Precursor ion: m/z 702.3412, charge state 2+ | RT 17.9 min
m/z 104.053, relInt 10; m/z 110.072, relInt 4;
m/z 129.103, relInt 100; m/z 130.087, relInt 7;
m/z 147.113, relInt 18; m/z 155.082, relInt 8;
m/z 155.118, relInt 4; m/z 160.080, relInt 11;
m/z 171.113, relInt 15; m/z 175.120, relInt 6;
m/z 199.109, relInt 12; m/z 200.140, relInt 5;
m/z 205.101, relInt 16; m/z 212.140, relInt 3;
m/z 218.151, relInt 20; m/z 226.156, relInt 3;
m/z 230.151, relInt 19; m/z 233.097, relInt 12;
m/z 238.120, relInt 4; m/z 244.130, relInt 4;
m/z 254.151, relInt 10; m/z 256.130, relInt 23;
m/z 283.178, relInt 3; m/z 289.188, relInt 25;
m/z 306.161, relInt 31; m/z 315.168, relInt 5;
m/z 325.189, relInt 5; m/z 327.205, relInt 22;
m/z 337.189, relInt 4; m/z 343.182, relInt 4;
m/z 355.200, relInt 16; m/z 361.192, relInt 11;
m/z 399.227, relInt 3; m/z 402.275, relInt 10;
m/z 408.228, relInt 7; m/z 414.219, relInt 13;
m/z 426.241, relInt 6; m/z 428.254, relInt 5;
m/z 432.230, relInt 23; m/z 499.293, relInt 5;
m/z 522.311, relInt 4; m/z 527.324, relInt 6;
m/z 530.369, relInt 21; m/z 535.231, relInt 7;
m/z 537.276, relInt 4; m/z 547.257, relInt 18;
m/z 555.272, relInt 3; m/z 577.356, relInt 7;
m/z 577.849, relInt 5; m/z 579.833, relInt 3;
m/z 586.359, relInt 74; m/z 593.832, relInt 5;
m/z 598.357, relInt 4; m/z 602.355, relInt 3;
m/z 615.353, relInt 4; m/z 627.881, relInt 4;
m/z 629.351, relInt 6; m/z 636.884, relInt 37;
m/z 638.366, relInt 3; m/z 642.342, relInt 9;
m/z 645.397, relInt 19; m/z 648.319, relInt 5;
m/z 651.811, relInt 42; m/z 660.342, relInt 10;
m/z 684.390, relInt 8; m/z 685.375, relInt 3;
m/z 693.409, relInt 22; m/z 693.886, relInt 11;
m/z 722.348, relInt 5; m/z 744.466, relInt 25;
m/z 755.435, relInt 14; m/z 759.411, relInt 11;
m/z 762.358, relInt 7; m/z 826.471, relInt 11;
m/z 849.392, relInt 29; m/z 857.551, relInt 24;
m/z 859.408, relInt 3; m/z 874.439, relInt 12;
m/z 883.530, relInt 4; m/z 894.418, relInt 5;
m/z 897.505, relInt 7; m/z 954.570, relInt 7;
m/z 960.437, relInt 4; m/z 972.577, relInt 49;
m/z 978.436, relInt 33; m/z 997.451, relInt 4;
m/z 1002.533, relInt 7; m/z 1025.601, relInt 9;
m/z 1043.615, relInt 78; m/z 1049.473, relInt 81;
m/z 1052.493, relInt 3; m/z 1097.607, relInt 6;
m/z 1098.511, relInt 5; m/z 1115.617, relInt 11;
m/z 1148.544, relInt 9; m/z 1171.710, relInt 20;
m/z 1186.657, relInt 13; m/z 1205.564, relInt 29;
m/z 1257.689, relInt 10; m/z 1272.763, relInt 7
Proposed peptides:
1) TPGVAESNINDMR: very strong
Modified residues: none
Calculated monoisotopic mass: 1402.6511 Da
Precursor error: +11.9 ppm
Bond coverage: 11 of 12
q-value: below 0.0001
Measured neutral mass: 1402.668 Da
Peak annotations: 175.120 is y1; 306.161 is y2; 535.231 is y4; 648.319 is y5; 762.358 is y6; 849.392 is y7; 978.436 is y8; 1049.473 is y9; 1148.544 is y10; 1205.564 is y11; 651.811 is y12++; 199.109 is b2; 256.130 is b3; 355.200 is b4; 426.241 is b5; 1098.511 is b11; 238.120 is b3-H2O; 337.189 is b4-H2O; 408.228 is b5-H2O; 171.113 is a2; 327.205 is a4; 254.151 is PGV internal; 315.168 is SNI internal; 325.189 is PGVA internal; 104.053 is imm. M
Further peaks fit a co-eluting peptide: MTKADLVDKIAAK/2 at m/z 702.40, with 147.113 is y1; 218.151 is y2; 233.097 is b2; 289.188 is y3; 361.192 is b3; 402.275 is y4; 432.230 is b4; 530.369 is y5; 547.257 is b5; 645.397 is y6; 660.342 is b6; 744.466 is y7; 759.411 is b7; 857.551 is y8; 874.439 is b8; 972.577 is y9; 1002.533 is b9; 1043.615 is y10; 1115.617 is b10; 1171.710 is y11; 1186.657 is b11; 1257.689 is b12; 1272.763 is y12

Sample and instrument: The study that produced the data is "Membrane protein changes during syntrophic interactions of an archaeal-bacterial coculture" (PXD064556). The study's record names Nitratidesulfovibrio vulgaris str. Hildenborough and Methanococcus maripaludis S2. The protein sample was treated with trypsin for digestion. The spectra come from Orbitrap Exploris 480, and fragmentation was by HCD.